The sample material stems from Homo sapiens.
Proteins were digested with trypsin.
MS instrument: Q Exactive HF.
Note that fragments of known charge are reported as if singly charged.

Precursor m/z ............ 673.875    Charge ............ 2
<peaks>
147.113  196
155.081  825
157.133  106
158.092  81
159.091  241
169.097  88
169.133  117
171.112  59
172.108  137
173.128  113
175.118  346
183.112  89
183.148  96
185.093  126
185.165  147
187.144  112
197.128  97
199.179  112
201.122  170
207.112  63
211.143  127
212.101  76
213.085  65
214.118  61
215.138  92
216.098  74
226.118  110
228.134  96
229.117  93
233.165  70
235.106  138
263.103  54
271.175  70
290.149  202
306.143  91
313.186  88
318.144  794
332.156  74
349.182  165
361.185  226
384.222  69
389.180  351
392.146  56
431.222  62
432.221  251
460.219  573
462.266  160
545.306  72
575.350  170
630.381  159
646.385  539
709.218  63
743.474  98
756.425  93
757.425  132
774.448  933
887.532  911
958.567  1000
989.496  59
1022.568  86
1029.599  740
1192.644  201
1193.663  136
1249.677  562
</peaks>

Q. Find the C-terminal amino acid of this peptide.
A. Residue: arginine (R).

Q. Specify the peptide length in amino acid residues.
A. Length: 13 residues.

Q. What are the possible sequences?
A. PGYAAIQALLSSR
P(correct): 99%

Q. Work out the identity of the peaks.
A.
175.118 → y_1
349.182 → y_3
462.266 → y_4
575.350 → y_5
646.385 → y_6
774.448 → y_7
887.532 → y_8
958.567 → y_9
1029.599 → y_10
1249.677 → y_12
155.081 → b_2
318.144 → b_3
389.180 → b_4
460.219 → b_5
158.092 → y_1-NH3
332.156 → y_3-NH3
757.425 → y_7-NH3
290.149 → a_3
361.185 → a_4
432.221 → a_5
173.128 → internal LS-CO
183.112 → internal LS-H2O
201.122 → internal LS
207.112 → internal YA-CO
235.106 → internal YA
306.143 → internal YAA
313.186 → internal AIQ
384.222 → internal AAIQ

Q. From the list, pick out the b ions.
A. b2, b3, b4 and b5.